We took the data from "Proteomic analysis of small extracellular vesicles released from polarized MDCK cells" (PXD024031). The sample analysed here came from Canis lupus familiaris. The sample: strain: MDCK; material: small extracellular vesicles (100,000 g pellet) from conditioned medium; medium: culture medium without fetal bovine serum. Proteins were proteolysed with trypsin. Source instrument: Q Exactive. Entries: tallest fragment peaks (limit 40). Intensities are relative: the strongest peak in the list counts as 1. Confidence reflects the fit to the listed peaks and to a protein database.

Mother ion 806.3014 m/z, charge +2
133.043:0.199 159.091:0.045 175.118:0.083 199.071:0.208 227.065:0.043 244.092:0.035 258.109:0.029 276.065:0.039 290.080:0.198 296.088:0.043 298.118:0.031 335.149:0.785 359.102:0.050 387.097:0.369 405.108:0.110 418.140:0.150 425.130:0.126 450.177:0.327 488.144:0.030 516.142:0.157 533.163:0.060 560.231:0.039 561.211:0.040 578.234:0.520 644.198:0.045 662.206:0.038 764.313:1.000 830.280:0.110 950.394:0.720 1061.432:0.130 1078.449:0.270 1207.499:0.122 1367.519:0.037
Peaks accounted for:
175.118 y1+ +R
335.149 y2+ +C(cam)
450.177 y3+ +D
578.234 y4+ +Q
764.313 y5+ +W
950.394 y6+ +W
1078.449 y7+ +Q
1207.499 y8+ +E
1367.519 y9+ +C(cam)
405.108 b3+ +EDC(cam)
662.206 b5+ +EQ
561.211 y4-NH3+
1061.432 y7-NH3+
227.065 b2-H2O+
387.097 b3-H2O+
516.142 b4-H2O+
644.198 b5-H2O+
830.280 b6-H2O+
244.092 int QD
258.109 int EQ
276.065 int DC(cam)
290.080 int C(cam)E
418.140 int C(cam)EQ
533.163 int DC(cam)EQ
133.043 imm C(cam)
159.091 imm W
Peptide matches:
  EDC(cam)EQWWQDC(cam)R, 99%
PTMs: carbamidomethylation on C3 and carbamidomethylation on C10
Precursor error: +0.3 ppm
Measured neutral mass: 1610.588 Da